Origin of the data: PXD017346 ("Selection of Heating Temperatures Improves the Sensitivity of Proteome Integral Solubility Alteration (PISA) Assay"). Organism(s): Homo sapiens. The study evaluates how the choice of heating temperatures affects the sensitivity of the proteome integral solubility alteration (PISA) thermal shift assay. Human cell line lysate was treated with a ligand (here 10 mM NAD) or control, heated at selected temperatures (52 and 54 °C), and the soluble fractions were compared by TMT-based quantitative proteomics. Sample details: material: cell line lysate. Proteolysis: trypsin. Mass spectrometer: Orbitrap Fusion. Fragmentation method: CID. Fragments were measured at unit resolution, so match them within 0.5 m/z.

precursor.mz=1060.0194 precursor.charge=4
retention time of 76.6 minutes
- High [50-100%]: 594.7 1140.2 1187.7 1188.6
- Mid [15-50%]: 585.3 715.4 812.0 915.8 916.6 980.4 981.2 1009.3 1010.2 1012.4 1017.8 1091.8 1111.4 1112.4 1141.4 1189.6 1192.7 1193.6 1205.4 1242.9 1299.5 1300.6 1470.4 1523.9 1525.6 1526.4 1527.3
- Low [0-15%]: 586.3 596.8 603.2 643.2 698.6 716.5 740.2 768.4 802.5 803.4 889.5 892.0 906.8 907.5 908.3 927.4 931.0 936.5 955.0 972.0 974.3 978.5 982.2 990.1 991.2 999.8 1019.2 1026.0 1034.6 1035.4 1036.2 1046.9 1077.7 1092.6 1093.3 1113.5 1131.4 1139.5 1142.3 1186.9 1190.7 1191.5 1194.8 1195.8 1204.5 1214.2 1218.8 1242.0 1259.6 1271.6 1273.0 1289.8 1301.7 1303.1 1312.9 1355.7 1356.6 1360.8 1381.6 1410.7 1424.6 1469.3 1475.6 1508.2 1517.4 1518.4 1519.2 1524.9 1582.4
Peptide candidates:
  (+229.16)-TLSAISSSTDPTSYDGFGPFM(+15.99)PGFDIIPYNDLPALER | 0.90
Mods: a TMT 6/10/11-plex tag on the N-terminus and oxidation on M21
Formula: C189[13C]4H287N42[15N]O62S
Calculated monoisotopic mass: 4236.0452 Da
Matched intensity: 30%
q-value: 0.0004
Source protein: Ornithine aminotransferase, mitochondrial (OAT, P04181)
Protein positions: 181-217
Precursor neutral mass: 4236.048 Da
Residues whose order the peaks leave open: T1-I5, S8-T9, T12-F17, P19-M21, P22-I26, P28-Y29, N30-L32, P33-R37
Assignments: 1187.7 [y10], 1188.6 [y10 13C], 1192.7 [b10], 715.4 [b5], 1009.3 [b18++], 1111.4 [y19++], 1300.6 [y11], 585.3 [y5], 1193.6 [b10 13C], 716.5 [b5 13C], 802.5 [b6], 1204.5 [b21++], 1139.5 [y20++], 927.4 [y8], 1301.7 [y11 13C], 889.5 [b7], 586.3 [y5 13C], 1469.3 [b26++], 1077.7 [b9], 1271.6 [b11-H2O], 1289.8 [b11], 803.4 [b6 13C]